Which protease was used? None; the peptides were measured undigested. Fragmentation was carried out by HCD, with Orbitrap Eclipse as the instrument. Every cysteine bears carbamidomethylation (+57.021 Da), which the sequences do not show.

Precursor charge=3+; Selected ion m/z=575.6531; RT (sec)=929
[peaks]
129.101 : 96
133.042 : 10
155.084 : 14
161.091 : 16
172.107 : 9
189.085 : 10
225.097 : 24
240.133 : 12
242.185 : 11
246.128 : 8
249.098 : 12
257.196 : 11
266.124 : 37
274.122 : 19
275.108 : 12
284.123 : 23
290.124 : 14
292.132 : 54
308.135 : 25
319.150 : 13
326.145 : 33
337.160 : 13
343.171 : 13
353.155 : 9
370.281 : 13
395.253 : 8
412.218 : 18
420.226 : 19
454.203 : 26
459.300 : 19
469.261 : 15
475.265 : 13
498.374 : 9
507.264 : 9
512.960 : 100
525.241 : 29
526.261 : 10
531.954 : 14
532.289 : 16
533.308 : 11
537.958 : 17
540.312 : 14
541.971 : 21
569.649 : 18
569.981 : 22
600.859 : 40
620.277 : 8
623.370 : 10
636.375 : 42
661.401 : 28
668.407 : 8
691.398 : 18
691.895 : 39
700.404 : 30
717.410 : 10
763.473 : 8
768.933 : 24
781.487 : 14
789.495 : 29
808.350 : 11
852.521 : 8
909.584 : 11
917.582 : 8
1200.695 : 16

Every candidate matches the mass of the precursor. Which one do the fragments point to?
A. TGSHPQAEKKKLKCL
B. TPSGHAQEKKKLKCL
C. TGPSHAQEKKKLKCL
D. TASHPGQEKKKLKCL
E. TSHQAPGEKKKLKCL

E (TSHQAPGEKKKLKCL). b and y ions matched to peaks: 11 for A, 12 for B, 12 for C, 10 for D and 19 for E.

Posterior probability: 0.99
Interpreted peaks: 133.042 is imm C(cam) | 161.091 is a2 | 189.085 is b2 | 225.097 is internal SH | 242.185 is internal KL | 257.196 is internal KK | 266.124 is internal HQ | 274.122 is y2-H2O | 284.123 is internal PGE | 292.132 is y2 | 308.135 is b3-H2O | 326.145 is b3 | 337.160 is internal HQA | 353.155 is internal SHQ | 370.281 is internal KKL | 395.253 is y6++ | 412.218 is internal PGEK | 420.226 is y3 | 454.203 is b4 | 459.300 is y7++ | 498.374 is internal KKKL | 512.960 is y13+++ | 525.241 is b5 | 533.308 is y4 | 540.312 is internal PGEKK | 541.971 is y14+++ | 569.649 is p-H2O+++ | 569.981 is p-NH3+++ | 600.859 is y10++ | 636.375 is y11++ | 661.401 is y5 | 668.407 is internal PGEKKK | 691.398 is y12-H2O++ | 691.895 is y12-NH3++ | 700.404 is y12++ | 717.410 is b13++ | 768.933 is y13++ | 789.495 is y6 | 808.350 is b8 | 917.582 is y7 | 1200.695 is y10